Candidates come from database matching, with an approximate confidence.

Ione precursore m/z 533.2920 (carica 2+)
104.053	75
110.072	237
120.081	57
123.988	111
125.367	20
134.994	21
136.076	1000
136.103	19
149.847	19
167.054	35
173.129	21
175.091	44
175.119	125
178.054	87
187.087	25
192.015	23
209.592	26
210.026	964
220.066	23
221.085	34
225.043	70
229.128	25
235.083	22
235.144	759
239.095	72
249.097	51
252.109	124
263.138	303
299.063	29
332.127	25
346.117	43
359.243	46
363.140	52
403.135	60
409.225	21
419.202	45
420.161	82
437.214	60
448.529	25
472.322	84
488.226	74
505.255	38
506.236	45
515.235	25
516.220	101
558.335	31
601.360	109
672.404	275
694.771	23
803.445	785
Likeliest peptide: YVMAELLAR
Certainty: firm
Competing matches: none close
Modifications: none
Formula: C48H80N12O13S
Mass error: +0.6 ppm
Share of listed intensity explained: 56%
Backbone bonds with an ion: 6 of 8
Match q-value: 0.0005
Precursor neutral mass: 1064.569 Da
Annotation: y1 +R 175.119, y3 +LA 359.243, y4 +L 472.322, y5 +E 601.360, y6 +A 672.404, y7 +M 803.445, b2 +YV 263.138, y2-NH3 229.128, a2 235.144, internal-MAE 332.127, imm(M) 104.053, imm(Y) 136.076

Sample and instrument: The digesting enzyme was trypsin. The data come from Orbitrap Fusion. Peaks come from MaxQuant's processed lists, in which most multiply charged fragments are given as 1+.